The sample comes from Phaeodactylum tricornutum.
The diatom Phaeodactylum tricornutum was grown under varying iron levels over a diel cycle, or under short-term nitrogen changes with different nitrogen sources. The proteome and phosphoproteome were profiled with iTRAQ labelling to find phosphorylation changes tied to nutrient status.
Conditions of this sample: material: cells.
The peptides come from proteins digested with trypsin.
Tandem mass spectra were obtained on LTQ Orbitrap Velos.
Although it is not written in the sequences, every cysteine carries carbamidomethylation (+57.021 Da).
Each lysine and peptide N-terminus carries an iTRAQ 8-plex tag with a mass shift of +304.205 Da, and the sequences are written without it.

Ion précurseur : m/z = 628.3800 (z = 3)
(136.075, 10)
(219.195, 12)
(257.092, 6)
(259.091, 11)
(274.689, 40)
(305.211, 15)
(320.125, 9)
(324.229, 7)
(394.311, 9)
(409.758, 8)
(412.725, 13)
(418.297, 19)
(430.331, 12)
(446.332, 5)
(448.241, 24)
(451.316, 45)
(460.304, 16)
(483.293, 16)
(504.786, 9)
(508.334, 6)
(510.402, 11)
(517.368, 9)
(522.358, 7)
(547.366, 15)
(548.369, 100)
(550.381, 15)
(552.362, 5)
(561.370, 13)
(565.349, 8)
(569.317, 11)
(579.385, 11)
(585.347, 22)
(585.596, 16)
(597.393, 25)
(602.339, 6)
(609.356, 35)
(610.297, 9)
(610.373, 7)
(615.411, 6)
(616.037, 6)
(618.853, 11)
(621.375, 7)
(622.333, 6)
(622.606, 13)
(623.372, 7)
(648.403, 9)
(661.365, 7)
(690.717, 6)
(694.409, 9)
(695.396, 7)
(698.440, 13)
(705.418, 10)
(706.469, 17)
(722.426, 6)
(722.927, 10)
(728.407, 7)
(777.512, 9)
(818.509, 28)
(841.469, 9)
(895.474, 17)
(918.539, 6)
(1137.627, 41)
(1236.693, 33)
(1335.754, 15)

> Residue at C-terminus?
It is lysine (K).

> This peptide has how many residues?
Its length is 12 residues.

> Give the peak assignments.
y1 +K	451.316
y2 +P	548.369
y2²⁺	274.689
b1 +I	418.297
b2 +V	517.368
b3 +M	648.403
b4 +G	705.418
b5 +L	818.509
b8 +FGD	1137.627
b9 +V	1236.693
b10 +V	1335.754
y9-H2O²⁺	609.356
internal FGD	320.125
cleaved tag	305.211

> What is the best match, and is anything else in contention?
{"IVMGLFGDVVPK": "confident, 99%"}

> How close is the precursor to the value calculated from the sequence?
A theoretical m/z of 628.3810 puts the error at -1.6 ppm.

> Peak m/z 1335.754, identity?
For m/z 1335.754, the assignment is b10: the first 10 residues (IVMGLFGDVV), charge 1+.

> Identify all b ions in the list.
b1, b2, b3, b4, b5, b8, b9 and b10.